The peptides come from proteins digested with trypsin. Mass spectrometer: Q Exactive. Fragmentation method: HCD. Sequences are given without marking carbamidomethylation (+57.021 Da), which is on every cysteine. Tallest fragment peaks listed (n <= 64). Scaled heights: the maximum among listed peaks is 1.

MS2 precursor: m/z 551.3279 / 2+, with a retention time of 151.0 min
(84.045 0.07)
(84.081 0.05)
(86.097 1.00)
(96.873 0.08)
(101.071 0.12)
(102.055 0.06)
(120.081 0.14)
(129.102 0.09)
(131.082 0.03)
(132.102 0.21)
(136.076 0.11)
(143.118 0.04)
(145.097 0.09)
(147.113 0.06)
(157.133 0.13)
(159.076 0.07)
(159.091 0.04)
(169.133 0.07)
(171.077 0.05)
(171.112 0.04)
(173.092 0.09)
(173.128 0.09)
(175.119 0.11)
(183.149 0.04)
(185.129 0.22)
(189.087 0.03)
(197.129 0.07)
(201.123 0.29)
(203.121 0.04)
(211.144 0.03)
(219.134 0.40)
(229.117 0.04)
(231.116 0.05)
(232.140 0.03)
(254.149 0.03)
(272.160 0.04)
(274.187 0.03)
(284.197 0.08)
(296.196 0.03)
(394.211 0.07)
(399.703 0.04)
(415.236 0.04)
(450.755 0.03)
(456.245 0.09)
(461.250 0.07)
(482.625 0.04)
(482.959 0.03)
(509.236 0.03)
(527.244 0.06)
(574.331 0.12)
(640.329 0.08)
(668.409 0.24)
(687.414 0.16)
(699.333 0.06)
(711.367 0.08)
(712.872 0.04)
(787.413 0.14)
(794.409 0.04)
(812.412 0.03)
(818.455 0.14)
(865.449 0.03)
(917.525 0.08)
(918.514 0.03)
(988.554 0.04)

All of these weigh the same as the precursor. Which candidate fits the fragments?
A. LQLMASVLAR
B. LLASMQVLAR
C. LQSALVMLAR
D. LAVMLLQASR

Candidate D.

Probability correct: 99%
Annotation: 175.119: y(1); 461.250: y(4); 574.331: y(5); 687.414: y(6); 818.455: y(7); 917.525: y(8); 988.554: y(9); 185.129: b(2); 284.197: b(3); 415.236: b(4); 450.755: y(8)-17^2; 157.133: a(2); 84.045: imm(Q-17); 86.097: imm(L/I); 101.071: imm(Q)